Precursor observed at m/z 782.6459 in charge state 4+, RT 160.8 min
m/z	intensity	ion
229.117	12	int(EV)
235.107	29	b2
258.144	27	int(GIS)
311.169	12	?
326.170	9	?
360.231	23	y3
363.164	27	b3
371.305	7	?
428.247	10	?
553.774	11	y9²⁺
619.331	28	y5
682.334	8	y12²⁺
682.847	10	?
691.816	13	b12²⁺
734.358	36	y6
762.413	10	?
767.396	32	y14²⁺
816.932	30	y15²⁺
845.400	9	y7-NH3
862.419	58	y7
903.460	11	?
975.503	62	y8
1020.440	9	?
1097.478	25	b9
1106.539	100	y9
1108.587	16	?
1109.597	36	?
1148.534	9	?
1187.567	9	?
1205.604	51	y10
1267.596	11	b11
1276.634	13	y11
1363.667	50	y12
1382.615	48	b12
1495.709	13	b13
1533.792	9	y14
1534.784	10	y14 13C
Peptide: YAQIEHPEEVADLVGISAVMIQDMQGKR
Est. probability: 99%
Mods: none; Elemental formula: C135H219N37O44S2; Calculated mass: 3126.5478 Da; Precursor mass error: +2.1 ppm; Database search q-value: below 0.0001; From protein: Arginine--tRNA ligase, cytoplasmic (YDR341C, Q05506)

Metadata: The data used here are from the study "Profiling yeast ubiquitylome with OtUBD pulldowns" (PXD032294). Species: Saccharomyces cerevisiae. Recorded for this sample: material: whole cell lysate, affinity pulldown eluate; medium: YPD; time: mid-exponential phase. Proteins were proteolysed with trypsin. The instrument in this experiment was Q Exactive.